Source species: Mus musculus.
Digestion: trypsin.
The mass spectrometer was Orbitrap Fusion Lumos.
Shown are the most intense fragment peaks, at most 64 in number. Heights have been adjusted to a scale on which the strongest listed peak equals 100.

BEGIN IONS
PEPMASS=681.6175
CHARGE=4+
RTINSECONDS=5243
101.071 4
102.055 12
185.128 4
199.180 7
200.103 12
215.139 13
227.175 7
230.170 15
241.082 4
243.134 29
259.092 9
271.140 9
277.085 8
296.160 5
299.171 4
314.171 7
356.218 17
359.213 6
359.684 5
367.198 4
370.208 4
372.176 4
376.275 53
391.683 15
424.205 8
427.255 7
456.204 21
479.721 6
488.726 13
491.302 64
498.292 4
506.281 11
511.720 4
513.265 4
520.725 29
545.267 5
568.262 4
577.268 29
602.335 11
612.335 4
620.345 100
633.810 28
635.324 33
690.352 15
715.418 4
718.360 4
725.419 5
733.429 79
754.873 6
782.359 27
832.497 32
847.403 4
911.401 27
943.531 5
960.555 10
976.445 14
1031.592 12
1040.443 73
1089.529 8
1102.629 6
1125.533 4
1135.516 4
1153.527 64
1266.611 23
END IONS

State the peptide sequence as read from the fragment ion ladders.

Neutral mass 2722.441 Da (precursor m/z 681.6175, 4+).

y series from the C-terminal end, starting value H2O + H+ (19.018):
y1 376.275: +357.257 = K(+229.16)
y2 491.302: +115.027 = D
y3 620.345: +129.043 = E
y4 733.429: +113.084 = L/I
y5 832.497: +99.068 = V
y6 960.555: +128.058 = Q
y7 1031.592: +71.037 = A
y8 1102.629: +71.037 = A
The whole peptide (MH+) lies 1620.82 above the last y ion, matching a gap, not read here

b ladder, starting at 1.007 for a proton, read from the N-terminus:
b1 359.213: +358.206 = possibly E, after taking off the terminal +229.16
b2 506.281: +147.068 = F
b3 635.324: +129.043 = E
b4 782.359: +147.035 = M(+15.99)
b5 911.401: +129.042 = E
b6 1040.443: +129.042 = E
b7 1153.527: +113.084 = L/I
b8 1266.611: +113.084 = L/I

b 1266.611 plus y 1102.629 differs from the neutral mass plus two protons by 355.22 = a gap, not read here

Reading, N- to C-terminus: {358.206}FEM[Oxidation]EELL{355.22}AAQVLEDK[TMT6plex] (unresolved stretches are given as masses). Any L could be I.

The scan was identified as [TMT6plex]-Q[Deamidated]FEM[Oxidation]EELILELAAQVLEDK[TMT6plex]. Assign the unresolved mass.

[TMT6plex]-Q[Deamidated] accounts for the 358.206 gap (calc. 358.206).
LEL accounts for the 355.22 gap (calc. 355.211).
Peptide mass: 2722.439 Da (calculated).

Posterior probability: 99%
Ions assigned:
* 620.345 = y3
* 733.429 = y4
* 1040.443 = b6
* 491.302 = y2
* 1153.527 = b7
* 376.275 = y1
* 635.324 = b3
* 832.497 = y5
* 243.134 = internal EL
* 782.359 = b4
* 911.401 = b5
* 1266.611 = b8
* 356.218 = internal ELI
* 230.170 = intact tag
* 976.445 = b6-64
* 215.139 = internal EL-28
* 200.103 = internal AQ
* 1031.592 = y7
* 102.055 = Imm-E
* 506.281 = b2
* 602.335 = y3-18
* 960.555 = y6
* 259.092 = internal EE
* 271.140 = internal AAQ
* 1089.529 = b7-64
* 277.085 = internal EM[Oxidation]
* 427.255 = internal LELA
* 227.175 = internal LI
* 314.171 = internal ELA
* 199.180 = internal LI-28
* 1102.629 = y8
* 359.213 = b1
* 943.531 = y6-17
* 296.160 = internal ELA-18
* 718.360 = b4-64
* 847.403 = b5-64
* 185.128 = internal LA
* 241.082 = internal EE-18
* 370.208 = internal AAQV
* 299.171 = internal AQV
* 101.071 = Imm-Q
* 1125.533 = a7
* 1135.516 = b7-18
* 372.176 = internal EEL
* 715.418 = y4-18